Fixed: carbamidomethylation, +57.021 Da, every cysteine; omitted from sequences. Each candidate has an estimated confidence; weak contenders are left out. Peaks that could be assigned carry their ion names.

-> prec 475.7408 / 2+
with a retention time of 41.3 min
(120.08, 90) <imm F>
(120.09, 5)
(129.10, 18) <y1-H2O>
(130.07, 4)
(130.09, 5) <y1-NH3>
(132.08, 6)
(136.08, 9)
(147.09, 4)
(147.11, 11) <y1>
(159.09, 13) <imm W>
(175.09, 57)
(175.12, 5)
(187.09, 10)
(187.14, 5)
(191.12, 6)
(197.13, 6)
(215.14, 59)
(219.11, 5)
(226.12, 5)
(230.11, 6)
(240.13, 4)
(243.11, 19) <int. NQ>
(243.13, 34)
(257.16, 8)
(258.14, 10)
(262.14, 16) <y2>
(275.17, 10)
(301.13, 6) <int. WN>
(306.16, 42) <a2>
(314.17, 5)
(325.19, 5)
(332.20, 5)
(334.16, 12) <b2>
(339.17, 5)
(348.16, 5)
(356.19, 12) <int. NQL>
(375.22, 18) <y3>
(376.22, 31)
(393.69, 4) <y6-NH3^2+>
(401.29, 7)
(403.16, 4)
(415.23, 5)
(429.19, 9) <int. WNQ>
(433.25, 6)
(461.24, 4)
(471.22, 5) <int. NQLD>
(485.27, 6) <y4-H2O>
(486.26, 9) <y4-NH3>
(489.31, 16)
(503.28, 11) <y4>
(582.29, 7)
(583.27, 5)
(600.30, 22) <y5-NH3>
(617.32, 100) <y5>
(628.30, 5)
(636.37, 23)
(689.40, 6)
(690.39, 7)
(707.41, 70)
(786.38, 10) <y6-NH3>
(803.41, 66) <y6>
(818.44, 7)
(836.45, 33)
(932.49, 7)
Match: FWNQLDK
Estimated confidence: near certain
Precursor error: +1.3 ppm
Bond coverage: 6 of 6
Species: Rattus norvegicus
Observed mass: 949.467 Da
Order not shown by the fragments: none
Probable co-eluting peptide: LEAFLTQK/2 at m/z 475.27, with 243.13 (b2), 275.17 (y2), 314.17 (b3), 376.22 (y3), 461.24 (b4), 489.31 (y4), 636.37 (y5), 707.41 (y6), 836.45 (y7)

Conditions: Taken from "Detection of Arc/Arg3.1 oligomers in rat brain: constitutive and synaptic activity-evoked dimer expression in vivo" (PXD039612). Sample species: Rattus norvegicus. enzyme=trypsin. Setup: Orbitrap Exploris 480, HCD.